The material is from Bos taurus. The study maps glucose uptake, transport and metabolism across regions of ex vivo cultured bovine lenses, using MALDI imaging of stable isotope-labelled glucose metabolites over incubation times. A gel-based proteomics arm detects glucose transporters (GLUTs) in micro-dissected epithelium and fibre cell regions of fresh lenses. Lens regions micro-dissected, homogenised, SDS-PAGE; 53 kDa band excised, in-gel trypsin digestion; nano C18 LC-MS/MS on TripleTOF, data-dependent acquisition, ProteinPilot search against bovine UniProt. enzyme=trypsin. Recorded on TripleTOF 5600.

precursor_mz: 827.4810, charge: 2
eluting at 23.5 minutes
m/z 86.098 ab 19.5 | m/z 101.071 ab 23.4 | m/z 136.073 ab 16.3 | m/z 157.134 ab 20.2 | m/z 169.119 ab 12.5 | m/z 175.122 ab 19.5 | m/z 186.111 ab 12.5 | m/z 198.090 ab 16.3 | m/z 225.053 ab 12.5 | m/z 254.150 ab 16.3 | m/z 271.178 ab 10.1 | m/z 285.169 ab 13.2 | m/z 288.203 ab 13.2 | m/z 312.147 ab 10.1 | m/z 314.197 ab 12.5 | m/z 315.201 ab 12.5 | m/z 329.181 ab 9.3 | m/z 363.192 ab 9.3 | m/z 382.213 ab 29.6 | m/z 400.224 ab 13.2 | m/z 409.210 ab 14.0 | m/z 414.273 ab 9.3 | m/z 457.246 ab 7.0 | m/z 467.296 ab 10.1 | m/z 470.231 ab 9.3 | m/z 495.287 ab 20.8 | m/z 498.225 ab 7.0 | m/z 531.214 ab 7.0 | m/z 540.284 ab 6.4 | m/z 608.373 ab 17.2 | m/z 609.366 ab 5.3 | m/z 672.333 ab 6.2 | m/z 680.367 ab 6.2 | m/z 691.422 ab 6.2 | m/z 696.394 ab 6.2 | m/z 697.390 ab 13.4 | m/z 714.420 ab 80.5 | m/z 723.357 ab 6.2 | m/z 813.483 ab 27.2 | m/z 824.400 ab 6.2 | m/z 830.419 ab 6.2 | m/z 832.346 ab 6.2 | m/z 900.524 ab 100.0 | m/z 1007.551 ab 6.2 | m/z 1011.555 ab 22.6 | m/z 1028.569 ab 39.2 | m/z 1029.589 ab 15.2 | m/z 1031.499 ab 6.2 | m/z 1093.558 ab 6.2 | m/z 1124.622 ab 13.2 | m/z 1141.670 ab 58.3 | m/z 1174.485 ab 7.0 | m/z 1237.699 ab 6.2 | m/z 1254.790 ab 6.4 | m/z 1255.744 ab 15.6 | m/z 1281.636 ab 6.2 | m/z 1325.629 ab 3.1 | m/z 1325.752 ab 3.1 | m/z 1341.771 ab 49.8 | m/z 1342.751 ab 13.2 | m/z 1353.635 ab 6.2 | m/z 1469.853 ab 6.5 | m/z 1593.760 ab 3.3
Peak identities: 175.122 is y1; 288.203 is y2; 714.420 is y6; 813.483 is y7; 900.524 is y8; 1028.569 is y9; 1141.670 is y10; 1341.771 is y12; 1469.853 is y13; 400.224 is b4; 1237.699 is b12; 271.178 is y2-NH3; 696.394 is y6-H2O; 697.390 is y6-NH3; 1011.555 is y9-NH3; 1124.622 is y10-NH3; 382.213 is b4-H2O; 495.287 is b5-H2O; 608.373 is b6-H2O; 609.366 is b6-NH3; 157.134 is a2; 86.098 is imm L/I; 101.071 is imm Q
Interpretation: ALQSLLQSVPLSELR
Confidence: 99%
Alternative assignments: -
Calculated monoisotopic mass: 1652.9461 Da; Precursor mass error: +0.8 ppm; Bond coverage: 11 of 14; From protein: 26S proteasome non-ATPase regulatory subunit 5 (PSMD5, Q0P5A6); Residues: 24-38